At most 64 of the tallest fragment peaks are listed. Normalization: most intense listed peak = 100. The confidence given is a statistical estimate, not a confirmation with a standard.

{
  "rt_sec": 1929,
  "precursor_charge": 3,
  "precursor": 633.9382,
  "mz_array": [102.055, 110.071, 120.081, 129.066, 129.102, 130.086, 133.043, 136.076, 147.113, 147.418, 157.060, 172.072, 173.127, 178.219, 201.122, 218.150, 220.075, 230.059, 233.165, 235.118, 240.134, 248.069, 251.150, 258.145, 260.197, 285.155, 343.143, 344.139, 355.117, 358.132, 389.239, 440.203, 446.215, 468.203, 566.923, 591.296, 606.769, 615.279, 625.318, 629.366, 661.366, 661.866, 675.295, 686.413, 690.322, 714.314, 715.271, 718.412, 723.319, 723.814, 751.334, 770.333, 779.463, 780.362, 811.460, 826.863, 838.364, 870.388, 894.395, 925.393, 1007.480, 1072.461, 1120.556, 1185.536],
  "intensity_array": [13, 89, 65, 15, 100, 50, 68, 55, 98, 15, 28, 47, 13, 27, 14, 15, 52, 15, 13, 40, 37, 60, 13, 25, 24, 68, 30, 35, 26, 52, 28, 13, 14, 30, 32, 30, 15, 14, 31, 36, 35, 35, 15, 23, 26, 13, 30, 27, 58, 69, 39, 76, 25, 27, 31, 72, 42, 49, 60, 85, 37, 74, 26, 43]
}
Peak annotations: 147.11 [y1], 389.24 [y3], 591.30 [y5], 751.33 [y6], 838.36 [y7], 925.39 [y8], 1072.46 [y9], 1185.54 [y10], 690.32 [y12 2+], 770.33 [y13 2+], 826.86 [y14 2+], 870.39 [y15 2+], 248.07 [b2], 715.27 [b6], 358.13 [b6 2+], 129.10 [y1-H2O], 130.09 [y1-NH3], 258.15 [y2-H2O], 230.06 [b2-H2O], 343.14 [b3-H2O], 133.04 [a1], 220.08 [a2], 173.13 [internal SI-CO], 201.12 [internal SI], 251.15 [internal HL], 355.12 [internal C(+57.02)GH], 468.20 [internal IC(+57.02)GH], 102.06 [E immonium], 110.07 [H immonium], 120.08 [F immonium]
Candidates, best first: {"C(+57.02)SIC(+57.02)GHLFSSC(+57.02)SDLEK": 0.99}
Mods: carbamidomethylation on C1, carbamidomethylation on C4 and carbamidomethylation on C11; Formula: C77H122N22O28S3; Monoisotopic mass: 1898.7961 Da; Precursor mass error: -1.8 ppm; Matched intensity: 57%; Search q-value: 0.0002

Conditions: Conditions of this sample: run type: standard; material: synthetic tryptic peptide pool. How were the spectra acquired? On Orbitrap Fusion ETD, using HCD. The peptides are synthetic standards.